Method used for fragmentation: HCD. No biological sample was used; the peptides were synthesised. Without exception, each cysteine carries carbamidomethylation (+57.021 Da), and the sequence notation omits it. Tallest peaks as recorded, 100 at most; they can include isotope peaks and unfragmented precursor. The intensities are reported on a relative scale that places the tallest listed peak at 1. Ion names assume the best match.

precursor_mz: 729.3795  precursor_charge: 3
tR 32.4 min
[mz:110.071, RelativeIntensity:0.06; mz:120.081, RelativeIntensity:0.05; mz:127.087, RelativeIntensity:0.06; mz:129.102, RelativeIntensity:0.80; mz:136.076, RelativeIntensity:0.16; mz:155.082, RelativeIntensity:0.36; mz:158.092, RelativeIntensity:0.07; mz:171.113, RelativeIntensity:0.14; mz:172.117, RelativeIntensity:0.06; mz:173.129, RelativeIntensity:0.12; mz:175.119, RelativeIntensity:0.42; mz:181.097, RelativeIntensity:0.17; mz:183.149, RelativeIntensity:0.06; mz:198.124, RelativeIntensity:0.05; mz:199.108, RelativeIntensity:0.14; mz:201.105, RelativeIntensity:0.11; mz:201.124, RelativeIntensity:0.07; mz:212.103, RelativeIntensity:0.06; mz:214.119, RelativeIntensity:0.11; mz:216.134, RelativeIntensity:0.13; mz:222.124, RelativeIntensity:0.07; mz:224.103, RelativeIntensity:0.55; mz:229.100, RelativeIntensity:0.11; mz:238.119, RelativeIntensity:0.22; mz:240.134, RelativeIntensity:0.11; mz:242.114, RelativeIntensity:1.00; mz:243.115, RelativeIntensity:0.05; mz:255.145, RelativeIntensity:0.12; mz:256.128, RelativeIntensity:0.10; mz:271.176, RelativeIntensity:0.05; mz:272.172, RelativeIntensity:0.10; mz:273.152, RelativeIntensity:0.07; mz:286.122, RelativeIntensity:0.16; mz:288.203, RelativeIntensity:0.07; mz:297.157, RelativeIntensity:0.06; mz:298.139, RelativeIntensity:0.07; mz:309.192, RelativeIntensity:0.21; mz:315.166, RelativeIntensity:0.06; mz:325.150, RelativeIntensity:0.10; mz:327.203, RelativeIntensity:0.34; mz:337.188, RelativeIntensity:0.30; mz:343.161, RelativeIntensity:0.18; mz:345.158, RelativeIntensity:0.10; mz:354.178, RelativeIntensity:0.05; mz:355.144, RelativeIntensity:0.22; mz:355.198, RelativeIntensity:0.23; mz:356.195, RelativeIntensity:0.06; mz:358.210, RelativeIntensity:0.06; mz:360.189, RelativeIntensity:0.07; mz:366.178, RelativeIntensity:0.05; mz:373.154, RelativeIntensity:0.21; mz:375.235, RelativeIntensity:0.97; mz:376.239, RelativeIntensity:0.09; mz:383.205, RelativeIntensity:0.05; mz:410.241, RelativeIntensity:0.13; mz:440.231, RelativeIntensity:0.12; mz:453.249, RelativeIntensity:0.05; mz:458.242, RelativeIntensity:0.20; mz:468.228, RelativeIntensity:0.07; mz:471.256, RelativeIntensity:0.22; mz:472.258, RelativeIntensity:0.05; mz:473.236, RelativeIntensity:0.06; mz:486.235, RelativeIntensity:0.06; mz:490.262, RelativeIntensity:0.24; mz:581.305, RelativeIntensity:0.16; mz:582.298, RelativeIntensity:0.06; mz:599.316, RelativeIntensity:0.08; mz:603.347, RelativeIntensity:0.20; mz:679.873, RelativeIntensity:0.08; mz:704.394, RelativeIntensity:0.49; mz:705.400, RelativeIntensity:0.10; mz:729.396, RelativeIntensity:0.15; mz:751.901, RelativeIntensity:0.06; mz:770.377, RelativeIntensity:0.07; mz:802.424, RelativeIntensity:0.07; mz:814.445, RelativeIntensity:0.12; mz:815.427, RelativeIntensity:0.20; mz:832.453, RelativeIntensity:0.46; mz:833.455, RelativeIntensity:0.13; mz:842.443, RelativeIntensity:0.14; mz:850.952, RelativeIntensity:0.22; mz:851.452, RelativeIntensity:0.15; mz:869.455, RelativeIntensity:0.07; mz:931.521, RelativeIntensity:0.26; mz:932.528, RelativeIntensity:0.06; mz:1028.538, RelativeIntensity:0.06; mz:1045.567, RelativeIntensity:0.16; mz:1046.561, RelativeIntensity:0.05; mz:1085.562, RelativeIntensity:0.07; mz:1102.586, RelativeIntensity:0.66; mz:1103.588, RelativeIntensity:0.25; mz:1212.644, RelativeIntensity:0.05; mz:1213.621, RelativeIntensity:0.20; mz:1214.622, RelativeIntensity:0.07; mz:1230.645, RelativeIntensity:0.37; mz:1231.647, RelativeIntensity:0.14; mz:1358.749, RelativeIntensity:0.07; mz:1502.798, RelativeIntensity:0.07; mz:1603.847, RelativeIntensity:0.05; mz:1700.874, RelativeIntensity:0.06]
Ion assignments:
* 175.12 = y1 +R
* 288.20 = y2 +I
* 375.24 = y3 +S
* 490.26 = y4 +D
* 603.35 = y5 +L
* 704.39 = y6 +T
* 832.45 = y7 +Q
* 931.52 = y8 +V
* 1045.57 = y9 +N
* 1102.59 = y10 +G
* 1230.65 = y11 +Q
* 1358.75 = y12 +K
* 679.87 = y12²⁺
* 1502.80 = y14 +GS
* 751.90 = y14²⁺
* 1603.85 = y15 +T
* 802.42 = y15²⁺
* 850.95 = y16²⁺ +P
* 229.10 = b2 +MP
* 286.12 = b3 +G
* 373.15 = b4 +S
* 486.24 = b5 +L
* 158.09 = y1-NH3
* 271.18 = y2-NH3
* 358.21 = y3-NH3
* 473.24 = y4-NH3
* 814.45 = y7-H2O
* 815.43 = y7-NH3
* 1028.54 = y9-NH3
* 1085.56 = y10-NH3
* 1212.64 = y11-H2O
* 1213.62 = y11-NH3
* 842.44 = y16-NH3²⁺
* 355.14 = b4-H2O
* 468.23 = b5-H2O
* 201.11 = a2
* 345.16 = a4
* 458.24 = a5
* 127.09 = int. PG-CO
* 155.08 = int. PG
* 171.11 = int. PT-CO
* 173.13 = int. SL-CO
* 181.10 = int. PT-H2O
* 198.12 = int. SK-H2O
* 199.11 = int. PT
* 201.12 = int. SL
* 214.12 = int. NV
* 216.13 = int. SK
* 224.10 = int. PGS-H2O
* 238.12 = int. PTG-H2O
* 242.11 = int. PGS
* 256.13 = int. PTG
* 343.16 = int. PTGS
* 355.20 = int. PGSL
* 471.26 = int. PTGSK
* 599.32 = int. PTGSKQ
* 243.12 = int. PGS M+1
* 376.24 = y3 M+1
* 472.26 = int. PTGSK M+1
* 705.40 = y6 M+1
* 833.46 = y7 M+1
* 851.45 = y16²⁺ M+1
* 932.53 = y8 M+1
* 1046.56 = y9 M+1
* 1103.59 = y10 M+1
* 1214.62 = y11-NH3 M+1
* 1231.65 = y11 M+1
First choice: MPGSLPTGSKQGNVQTLDSIR
Reliability: high
Mass error: +0.3 ppm
Precursor neutral mass: 2185.117 Da
Residues the ladder does not order: M1-P2, G8-S9